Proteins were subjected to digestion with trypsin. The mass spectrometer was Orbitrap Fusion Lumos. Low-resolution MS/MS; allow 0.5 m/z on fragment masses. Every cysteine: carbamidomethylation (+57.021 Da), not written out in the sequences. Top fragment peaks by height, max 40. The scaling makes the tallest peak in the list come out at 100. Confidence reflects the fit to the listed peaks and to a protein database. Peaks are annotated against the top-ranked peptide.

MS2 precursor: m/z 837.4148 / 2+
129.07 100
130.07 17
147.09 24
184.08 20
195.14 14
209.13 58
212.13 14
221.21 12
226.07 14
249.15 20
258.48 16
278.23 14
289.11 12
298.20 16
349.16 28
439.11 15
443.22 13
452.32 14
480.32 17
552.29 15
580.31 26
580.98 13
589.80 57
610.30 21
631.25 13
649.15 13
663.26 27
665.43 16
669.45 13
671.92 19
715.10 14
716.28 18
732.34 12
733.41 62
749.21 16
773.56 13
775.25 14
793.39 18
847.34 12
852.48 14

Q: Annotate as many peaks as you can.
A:
  147.09 y1
  278.23 y2
  349.16 y3
  610.30 y5
  852.48 y7
  773.56 y12(2+)
  443.22 b3
  580.31 b4
  589.80 b9(2+)
  129.07 y1-18
  298.20 b2-17
  552.29 a4
  665.43 a5

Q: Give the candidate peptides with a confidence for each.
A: KWQHLEQNNFAMK
Chance of being right: 0.99
Competing matches: nothing close

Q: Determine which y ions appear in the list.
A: y1, y2, y3, y5, y7 and y12.

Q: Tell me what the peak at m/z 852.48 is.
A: The m/z 852.48 peak is y7, meaning the last 7 residues (QNNFAMK), charge 1+.